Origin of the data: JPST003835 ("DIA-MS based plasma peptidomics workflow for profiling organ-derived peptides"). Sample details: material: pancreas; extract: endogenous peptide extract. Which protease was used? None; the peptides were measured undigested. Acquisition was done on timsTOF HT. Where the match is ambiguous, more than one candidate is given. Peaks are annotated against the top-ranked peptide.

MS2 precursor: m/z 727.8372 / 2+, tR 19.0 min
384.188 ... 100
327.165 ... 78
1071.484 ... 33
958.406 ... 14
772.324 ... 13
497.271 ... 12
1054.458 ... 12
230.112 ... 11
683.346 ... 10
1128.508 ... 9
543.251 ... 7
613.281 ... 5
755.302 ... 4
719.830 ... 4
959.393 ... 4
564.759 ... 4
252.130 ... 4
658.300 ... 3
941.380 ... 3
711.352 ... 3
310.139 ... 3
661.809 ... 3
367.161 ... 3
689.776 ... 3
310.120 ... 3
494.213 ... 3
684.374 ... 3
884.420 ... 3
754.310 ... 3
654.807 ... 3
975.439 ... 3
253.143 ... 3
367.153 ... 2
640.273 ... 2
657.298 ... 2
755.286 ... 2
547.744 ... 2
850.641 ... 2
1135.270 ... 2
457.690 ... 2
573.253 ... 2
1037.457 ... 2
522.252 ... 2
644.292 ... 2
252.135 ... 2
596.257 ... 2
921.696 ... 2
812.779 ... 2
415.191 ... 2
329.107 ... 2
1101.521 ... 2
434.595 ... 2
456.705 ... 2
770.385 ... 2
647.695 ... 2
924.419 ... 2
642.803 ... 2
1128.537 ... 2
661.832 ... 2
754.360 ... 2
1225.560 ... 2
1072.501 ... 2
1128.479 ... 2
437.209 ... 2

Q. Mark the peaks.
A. 230.11: y2; 252.14: int(GPP); 310.14: y3-NH3; 327.17: y3; 367.16: y4-NH3; 384.19: y4; 415.19: b4; 497.27: y5; 543.25: b5; 564.76: b10++; 613.28: b11++; 640.27: b6-NH3; 657.30: b6; 661.81: b12++; 683.35: y6; 754.31: b7-H2O; 755.30: b7-NH3; 772.32: b7; 941.38: b8-NH3; 958.41: b8; 1054.46: b9-NH3; 1071.48: b9; 1128.51: b10; 1225.56: b11

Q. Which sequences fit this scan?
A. NGKDQNDWIGPPN - very strong, 99%